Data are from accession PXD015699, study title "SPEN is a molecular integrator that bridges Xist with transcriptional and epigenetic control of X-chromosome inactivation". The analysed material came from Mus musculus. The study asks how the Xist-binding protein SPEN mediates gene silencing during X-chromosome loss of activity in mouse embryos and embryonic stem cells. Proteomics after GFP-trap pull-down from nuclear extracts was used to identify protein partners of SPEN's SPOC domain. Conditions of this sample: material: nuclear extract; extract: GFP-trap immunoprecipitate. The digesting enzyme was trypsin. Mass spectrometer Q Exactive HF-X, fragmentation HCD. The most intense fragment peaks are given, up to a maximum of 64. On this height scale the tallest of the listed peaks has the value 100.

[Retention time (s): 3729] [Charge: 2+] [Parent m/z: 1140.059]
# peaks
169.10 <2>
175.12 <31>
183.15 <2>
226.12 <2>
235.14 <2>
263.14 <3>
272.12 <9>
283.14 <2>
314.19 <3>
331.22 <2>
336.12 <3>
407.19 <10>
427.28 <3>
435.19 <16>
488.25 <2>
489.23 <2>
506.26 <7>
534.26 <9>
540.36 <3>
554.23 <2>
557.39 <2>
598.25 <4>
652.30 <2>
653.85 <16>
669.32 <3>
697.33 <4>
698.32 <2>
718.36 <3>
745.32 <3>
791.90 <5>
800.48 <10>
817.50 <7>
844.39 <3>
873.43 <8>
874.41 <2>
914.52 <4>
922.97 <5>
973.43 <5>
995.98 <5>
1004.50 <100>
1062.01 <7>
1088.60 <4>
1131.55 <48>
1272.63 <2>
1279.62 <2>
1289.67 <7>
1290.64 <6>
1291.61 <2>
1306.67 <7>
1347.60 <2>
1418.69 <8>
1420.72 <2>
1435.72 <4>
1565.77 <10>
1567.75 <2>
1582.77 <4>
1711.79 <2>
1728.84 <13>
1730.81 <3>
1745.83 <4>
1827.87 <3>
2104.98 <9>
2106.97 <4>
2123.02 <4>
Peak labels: y1 +R 175.12 | y2 +R 331.22 | y4 +LI 557.39 | y6 +PY 817.50 | y11 1306.67 | y11^2 653.85 | y12 +E 1435.72 | y12^2 718.36 | y13^2 +F 791.90 | y14^2 +Y 873.43 | y15^2 +V 922.97 | y16^2 +Y 1004.50 | y17 +D 2123.02 | y17^2 1062.01 | b3 +VGD 272.12 | b4 +Y 435.19 | b5 +V 534.26 | b6 +Y 697.33 | b7 +F 844.39 | b8 +E 973.43 | b18 2104.98 | y2-NH3 314.19 | y3-NH3 427.28 | y4-NH3 540.36 | y6-NH3 800.48 | y7-NH3 914.52 | y9-NH3 1088.60 | y11-NH3 1289.67 | y12-NH3 1418.69 | y13-NH3 1565.77 | y14-NH3 1728.84 | y16-NH3^2 995.98 | a4 407.19 | a5 506.26 | a6 669.32 | parent-NH3^2 1131.55 | int YV-CO 235.14 | int YV 263.14 | int GDY 336.12 | int NPYL 488.25 | int YFEN 554.23
Leading candidate: VGDYVYFENSSSNPYLIRR [0.99]
PTMs: none; Elemental formula: C103H151N27O32; Monoisotopic mass: 2278.1018 Da; Bond coverage: 11 of 18; Order taken from the database: V1-G2, N9-N13, P14-Y15